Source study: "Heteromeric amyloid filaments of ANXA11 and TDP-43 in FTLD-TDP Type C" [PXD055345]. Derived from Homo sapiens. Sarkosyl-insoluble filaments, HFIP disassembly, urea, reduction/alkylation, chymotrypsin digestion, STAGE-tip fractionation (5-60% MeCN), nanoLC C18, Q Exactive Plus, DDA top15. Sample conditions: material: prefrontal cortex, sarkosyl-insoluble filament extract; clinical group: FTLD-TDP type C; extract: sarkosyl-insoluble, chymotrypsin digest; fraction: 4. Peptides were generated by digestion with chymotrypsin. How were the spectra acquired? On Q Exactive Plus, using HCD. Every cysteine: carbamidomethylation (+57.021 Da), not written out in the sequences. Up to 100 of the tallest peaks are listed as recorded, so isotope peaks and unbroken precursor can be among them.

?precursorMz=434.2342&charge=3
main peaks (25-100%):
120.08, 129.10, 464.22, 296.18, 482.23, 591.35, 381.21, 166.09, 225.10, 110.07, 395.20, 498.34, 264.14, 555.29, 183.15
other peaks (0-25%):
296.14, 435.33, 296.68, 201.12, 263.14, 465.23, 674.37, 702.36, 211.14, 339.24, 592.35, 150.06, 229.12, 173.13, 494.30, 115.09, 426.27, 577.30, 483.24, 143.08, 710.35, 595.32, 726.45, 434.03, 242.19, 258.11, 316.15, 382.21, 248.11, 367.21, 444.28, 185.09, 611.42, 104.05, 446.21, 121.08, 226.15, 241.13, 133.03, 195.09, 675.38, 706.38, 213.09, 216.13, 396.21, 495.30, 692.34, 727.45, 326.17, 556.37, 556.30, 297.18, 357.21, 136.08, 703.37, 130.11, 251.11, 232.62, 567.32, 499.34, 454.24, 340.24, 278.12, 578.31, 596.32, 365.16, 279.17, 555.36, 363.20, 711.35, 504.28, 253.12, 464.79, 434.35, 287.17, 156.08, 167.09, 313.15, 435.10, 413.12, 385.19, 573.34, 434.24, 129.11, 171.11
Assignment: HSAVSLDPIKSF
Conf.: near certain
Could also be: n/a
Modified residues: none | Formula: C59H93N15O18 | Error: -1.2 ppm | Backbone bonds with an ion: 10 of 11 | Source protein: Serine-threonine kinase receptor-associated protein (STRAP, Q9Y3F4) | Residues: 209-220 | Organism: Homo sapiens | Measured neutral mass: 1299.681 Da
Explained peaks: 110.07: imm(H), 120.08: imm(F), 121.08: imm(F) M+1, 166.09: y1, 167.09: y1 M+1, 171.11: int(AV), 173.13: int(SL-CO), 183.15: int(PI-CO), 185.09: int(DP-CO), 201.12: int(SL), 211.14: int(PI), 213.09: int(DP), 216.13: int(KS), 225.10: b2, 229.12: int(LD), 232.62: b5-H2O 2+, 242.19: int(IK), 253.12: y2, 278.12: b3-H2O, 287.17: y5-H2O 2+, 296.14: b3, 296.18: y5 2+, 296.68: y5 2+ M+1, 297.18: y5 2+ M+2, 316.15: int(SLD), 326.17: int(LDP), 339.24: int(PIK), 340.24: int(PIK) M+1, 363.20: y3-H2O, 367.21: a4, 381.21: y3, 382.21: y3 M+1, 395.20: b4, 396.21: b4 M+1, 426.27: int(PIKS), 464.22: b5-H2O, 465.23: b5-H2O M+1, 482.23: b5, 483.24: b5 M+1, 494.30: y4, 495.30: y4 M+1, 567.32: a6, 573.34: y5-H2O, 577.30: b6-H2O, 578.31: b6-H2O M+1, 591.35: y5, 592.35: y5 M+1, 595.32: b6, 596.32: b6 M+1, 692.34: b7-H2O, 706.38: y6, 710.35: b7, 711.35: b7 M+1